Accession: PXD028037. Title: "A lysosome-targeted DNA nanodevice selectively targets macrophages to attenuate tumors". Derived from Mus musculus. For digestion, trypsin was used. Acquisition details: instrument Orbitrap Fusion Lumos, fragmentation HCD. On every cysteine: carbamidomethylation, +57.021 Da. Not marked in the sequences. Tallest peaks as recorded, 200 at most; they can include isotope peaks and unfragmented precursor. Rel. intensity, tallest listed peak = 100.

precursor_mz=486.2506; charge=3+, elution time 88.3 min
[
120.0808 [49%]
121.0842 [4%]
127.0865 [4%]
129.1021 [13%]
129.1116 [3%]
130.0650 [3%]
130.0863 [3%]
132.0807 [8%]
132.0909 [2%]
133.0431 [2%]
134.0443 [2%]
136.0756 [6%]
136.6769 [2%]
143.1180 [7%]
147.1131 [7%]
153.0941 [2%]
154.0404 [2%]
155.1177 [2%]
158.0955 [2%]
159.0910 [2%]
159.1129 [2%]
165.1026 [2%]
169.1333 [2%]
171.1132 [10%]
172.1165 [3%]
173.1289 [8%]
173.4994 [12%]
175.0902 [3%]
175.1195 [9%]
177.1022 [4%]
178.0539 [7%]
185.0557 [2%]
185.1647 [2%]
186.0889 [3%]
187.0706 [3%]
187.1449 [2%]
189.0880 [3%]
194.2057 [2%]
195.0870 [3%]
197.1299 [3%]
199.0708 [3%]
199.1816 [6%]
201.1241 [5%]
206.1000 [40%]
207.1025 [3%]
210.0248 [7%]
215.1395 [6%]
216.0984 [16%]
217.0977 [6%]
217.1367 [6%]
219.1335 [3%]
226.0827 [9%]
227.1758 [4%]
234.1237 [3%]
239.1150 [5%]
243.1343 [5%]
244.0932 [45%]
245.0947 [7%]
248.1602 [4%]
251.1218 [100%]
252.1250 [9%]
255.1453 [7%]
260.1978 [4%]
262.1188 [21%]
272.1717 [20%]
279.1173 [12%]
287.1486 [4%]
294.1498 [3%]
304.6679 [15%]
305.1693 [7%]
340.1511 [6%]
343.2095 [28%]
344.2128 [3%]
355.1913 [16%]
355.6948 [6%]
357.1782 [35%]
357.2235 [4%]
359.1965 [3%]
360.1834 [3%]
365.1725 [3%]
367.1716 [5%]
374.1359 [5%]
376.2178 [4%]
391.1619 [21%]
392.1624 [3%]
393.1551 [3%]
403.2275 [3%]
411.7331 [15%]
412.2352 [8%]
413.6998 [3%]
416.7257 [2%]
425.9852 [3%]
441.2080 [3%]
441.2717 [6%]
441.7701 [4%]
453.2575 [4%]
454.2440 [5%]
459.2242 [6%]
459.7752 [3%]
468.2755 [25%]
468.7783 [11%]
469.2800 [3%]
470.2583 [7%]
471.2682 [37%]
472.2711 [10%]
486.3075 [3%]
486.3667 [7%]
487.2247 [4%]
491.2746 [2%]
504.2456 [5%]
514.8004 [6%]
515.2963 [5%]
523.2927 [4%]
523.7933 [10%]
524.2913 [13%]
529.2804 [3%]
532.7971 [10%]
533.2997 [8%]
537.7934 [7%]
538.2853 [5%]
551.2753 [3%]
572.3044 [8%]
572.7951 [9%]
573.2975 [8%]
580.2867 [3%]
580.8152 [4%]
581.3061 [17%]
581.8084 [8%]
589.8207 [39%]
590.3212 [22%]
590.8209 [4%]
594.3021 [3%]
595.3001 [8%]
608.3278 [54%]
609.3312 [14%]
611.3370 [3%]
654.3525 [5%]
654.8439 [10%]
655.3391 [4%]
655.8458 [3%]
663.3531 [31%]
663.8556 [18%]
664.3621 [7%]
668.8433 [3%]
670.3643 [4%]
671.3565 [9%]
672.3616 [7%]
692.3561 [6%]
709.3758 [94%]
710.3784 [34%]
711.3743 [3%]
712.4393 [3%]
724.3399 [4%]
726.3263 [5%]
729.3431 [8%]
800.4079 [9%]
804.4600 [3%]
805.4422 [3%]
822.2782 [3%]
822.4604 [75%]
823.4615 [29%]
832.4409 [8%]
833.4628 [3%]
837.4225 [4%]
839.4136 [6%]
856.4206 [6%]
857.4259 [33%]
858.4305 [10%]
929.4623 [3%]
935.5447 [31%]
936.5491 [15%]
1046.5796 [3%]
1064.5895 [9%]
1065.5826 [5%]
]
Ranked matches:
#1 MFNELLTHQAPR [0.99]
Mods: none
Molecular formula: C64H101N19O18S
Mass error: +0.5 ppm
Share of listed intensity explained: 69%
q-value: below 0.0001
Species: Mus musculus
Marked peaks: 251.1218 = a2 | 709.3758 = y6 | 822.4604 = y7 | 608.3278 = y5 | 120.0808 = imm F | 244.0932 = internal NE | 589.8207 = y10²⁺ | 471.2682 = y4 | 357.1782 = internal NEL | 710.3784 = y6 isotope | 935.5447 = y8 | 663.3531 = y11²⁺ | 823.4615 = y7 isotope | 343.2095 = y3 | 468.2755 = y8²⁺ | 590.3212 = y10²⁺ isotope | 262.1188 = internal FN | 391.1619 = internal FNE | 272.1717 = y2 | 663.8556 = y11²⁺ isotope | 581.3061 = y10-NH3²⁺ | 355.1913 = y6²⁺ | 216.0984 = internal NE-CO | 411.7331 = y7²⁺ | 936.5491 = y8 isotope | 304.6679 = y5²⁺ | 609.3312 = y5 isotope | 524.2913 = y9-H2O²⁺ isotope | 279.1173 = b2 | 468.7783 = y8²⁺ isotope | 523.7933 = y9-H2O²⁺ | 532.7971 = y9²⁺ | 654.8439 = y11-NH3²⁺ | 472.2711 = y4 isotope | 1064.5895 = y9 | 252.1250 = a2 isotope | 175.1195 = y1 | 226.0827 = internal NE-H2O | 533.2997 = y9²⁺ isotope | 581.8084 = y10-NH3²⁺ isotope | 412.2352 = y7²⁺ isotope | 664.3621 = y11²⁺ 2nd isotope | 255.1453 = y2-NH3 | 470.2583 = internal NELL | 245.0947 = internal NE isotope | 305.1693 = y5²⁺ isotope | 199.1816 = internal LL-CO | 215.1395 = internal LT | 355.6948 = y6²⁺ isotope | 367.1716 = internal THQ | 239.1150 = internal TH | 504.2456 = internal FNEL | 243.1343 = internal EL | 454.2440 = y4-NH3 | 654.3525 = y11-H2O²⁺ | 121.0842 = imm F isotope | 580.8152 = y10-H2O²⁺ | 227.1758 = internal LL | 590.8209 = y10²⁺ 2nd isotope | 453.2575 = y4-H2O | 344.2128 = y3 isotope | 392.1624 = internal FNE isotope | 197.1299 = internal LT-H2O | 1046.5796 = y9-H2O | 234.1237 = internal FN-CO | 469.2800 = y8²⁺ 2nd isotope | 187.1449 = internal LT-CO | 158.0955 = y1-NH3